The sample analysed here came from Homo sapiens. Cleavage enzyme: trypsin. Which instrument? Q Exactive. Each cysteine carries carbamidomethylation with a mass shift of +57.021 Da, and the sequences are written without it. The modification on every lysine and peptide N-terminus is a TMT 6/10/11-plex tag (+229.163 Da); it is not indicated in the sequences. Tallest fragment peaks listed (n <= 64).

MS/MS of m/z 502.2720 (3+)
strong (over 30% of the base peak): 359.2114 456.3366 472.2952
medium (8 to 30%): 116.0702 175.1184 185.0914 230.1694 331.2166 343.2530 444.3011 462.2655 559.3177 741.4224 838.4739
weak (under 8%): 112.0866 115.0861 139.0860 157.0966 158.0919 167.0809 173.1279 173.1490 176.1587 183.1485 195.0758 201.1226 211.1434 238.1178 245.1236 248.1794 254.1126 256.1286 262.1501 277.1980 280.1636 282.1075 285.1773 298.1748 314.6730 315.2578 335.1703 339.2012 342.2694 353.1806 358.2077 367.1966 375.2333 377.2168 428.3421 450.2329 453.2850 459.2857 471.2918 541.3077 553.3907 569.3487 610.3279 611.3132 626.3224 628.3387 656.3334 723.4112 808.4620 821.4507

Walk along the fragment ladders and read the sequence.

The precursor ion at m/z 502.2720 carries charge 3+, so its neutral mass is 1503.794 Da.

y ladder from the C-terminus, baseline water + proton = 19.018:
y1 175.1184: +156.1006 = R
y2 262.1501: +87.0317 = S
y3 375.2333: +113.0832 = L/I
y4 462.2655: +87.0322 = S
y5 559.3177: +97.0522 = P
Delta (MH+ - last y): 945.48 = an unresolved gap

The b ladder begins at 1.007 (a proton) and is read from the N-terminus:
b1 359.2114: +358.2041 = E with the terminal +229.16
b2 472.2952: +113.0838 = L/I
b3 569.3487: +97.0535 = P

Joining the ladders at b 569.3487 and y 559.3177: 377.14 = an unresolved gap

Result: ELP<gap 377.14>PSLSR, incomplete where a mass is shown. L stands for leucine or isoleucine, which have the same mass.

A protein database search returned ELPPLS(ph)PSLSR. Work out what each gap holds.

377.14: PLS(ph), 377.135 by calculation
Its calculated mass is 1503.790 Da, and the precursor gives 1503.794.

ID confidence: 0.99
Matched peaks:
- 472.2952: b2
- 359.2114: b1
- 838.4739: y8-98
- 230.1694: whole tag
- 741.4224: y7-98
- 444.3011: a2
- 559.3177: y5
- 462.2655: y4
- 185.0914: PS internal
- 331.2166: a1
- 175.1184: y1
- 628.3387: y6-98
- 280.1636: y5^2
- 167.0809: PS-18 internal
- 245.1236: y2-17
- 375.2333: y3
- 569.3487: b3
- 358.2077: y3-17
- 157.0966: PS-28 internal
- 314.6730: y6-98^2
- 158.0919: y1-17
- 262.1501: y2
- 211.1434: LP internal
- 173.1279: SL-28 internal
- 112.0866: imm. R-17
- 541.3077: y5-18
- 183.1485: LP-28 internal
- 201.1226: SL internal
- 298.1748: PSL internal